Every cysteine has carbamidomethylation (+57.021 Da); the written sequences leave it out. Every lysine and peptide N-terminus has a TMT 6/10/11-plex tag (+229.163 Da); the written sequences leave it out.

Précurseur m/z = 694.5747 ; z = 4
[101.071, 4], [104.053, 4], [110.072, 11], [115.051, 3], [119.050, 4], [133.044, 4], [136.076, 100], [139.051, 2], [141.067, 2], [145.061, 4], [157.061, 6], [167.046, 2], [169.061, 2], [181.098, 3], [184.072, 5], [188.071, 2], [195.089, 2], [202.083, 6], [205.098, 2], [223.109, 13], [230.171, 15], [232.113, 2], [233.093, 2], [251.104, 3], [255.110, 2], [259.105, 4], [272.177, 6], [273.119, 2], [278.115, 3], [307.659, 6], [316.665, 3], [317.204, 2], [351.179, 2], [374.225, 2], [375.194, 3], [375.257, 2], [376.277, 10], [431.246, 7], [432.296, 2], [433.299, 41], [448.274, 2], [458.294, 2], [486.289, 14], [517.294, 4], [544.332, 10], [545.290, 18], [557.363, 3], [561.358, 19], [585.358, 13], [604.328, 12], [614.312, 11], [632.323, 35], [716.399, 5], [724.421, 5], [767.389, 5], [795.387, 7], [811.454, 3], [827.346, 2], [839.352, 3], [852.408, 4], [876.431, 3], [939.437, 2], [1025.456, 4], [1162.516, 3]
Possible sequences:
1. AGQVMCVAQGSGHTHSVGTVCCSR [0.90]
Modifications: only the fixed ones
Error: +0.9 ppm
Intensity explained: 18%
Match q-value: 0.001
Residues whose order the peaks leave open: A1-Q3, V7-T14, S16-V17, G18-R24
Peak assignments:
101.07 → immonium Q
104.05 → immonium M
110.07 → immonium H
133.04 → immonium C(cam)
230.17 → intact tag
458.29 → a3+
486.29 → b3+
557.36 → a4+
585.36 → b4+
716.40 → b5+
839.35 → y7+
876.43 → b6+
1025.46 → y9+
1162.52 → y10+

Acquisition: The sample analysed here came from Homo sapiens. Experimental condition: strain: iPSC line with NKX2-1 GFP and SFTPC tdTomato reporters; material: iPSC-derived alveolar epithelial type 2 cells; genotype: doxycycline-inducible KRAS G12D in AAVS1; extract: whole proteome; tmt mix: doxycycline vs vehicle. The digest was prepared with trypsin. The measurements were made on Q Exactive HF-X. The software merged each recognised isotope cluster into one peak at charge 1.